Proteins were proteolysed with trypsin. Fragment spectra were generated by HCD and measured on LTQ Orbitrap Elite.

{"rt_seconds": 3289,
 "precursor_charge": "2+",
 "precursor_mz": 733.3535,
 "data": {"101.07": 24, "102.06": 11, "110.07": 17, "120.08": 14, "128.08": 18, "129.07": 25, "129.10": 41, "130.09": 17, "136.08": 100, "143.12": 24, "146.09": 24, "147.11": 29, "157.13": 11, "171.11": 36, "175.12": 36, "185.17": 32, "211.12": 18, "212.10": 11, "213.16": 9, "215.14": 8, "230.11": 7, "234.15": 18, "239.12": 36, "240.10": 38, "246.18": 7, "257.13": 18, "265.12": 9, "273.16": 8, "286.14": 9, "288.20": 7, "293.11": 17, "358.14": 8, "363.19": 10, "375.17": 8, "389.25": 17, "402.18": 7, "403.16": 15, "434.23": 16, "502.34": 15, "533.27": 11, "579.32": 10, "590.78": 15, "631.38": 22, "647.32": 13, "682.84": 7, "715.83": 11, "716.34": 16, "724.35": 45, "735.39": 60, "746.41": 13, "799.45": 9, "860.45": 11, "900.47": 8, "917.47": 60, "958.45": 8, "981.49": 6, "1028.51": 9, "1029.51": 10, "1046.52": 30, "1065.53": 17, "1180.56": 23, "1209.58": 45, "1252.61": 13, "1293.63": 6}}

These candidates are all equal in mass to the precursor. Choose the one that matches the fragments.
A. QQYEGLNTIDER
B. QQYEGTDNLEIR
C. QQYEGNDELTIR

C (QQYEGNDELTIR).

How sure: 99%
Peak labels: 101.07 [a1], 102.06 [imm(E)], 136.08 [imm(Y)], 175.12 [y1], 215.14 [LT internal], 239.12 [b2-H2O], 240.10 [b2-NH3], 257.13 [b2], 265.12 [YE-CO internal], 288.20 [y2], 293.11 [YE internal], 389.25 [y3], 402.18 [b3-H2O], 403.16 [b3-NH3], 502.34 [y4], 631.38 [y5], 724.35 [prec-H2O++], 746.41 [y6], 860.45 [y7], 917.47 [y8], 1028.51 [y9-H2O], 1029.51 [y9-H2O iso1], 1046.52 [y9], 1209.58 [y10]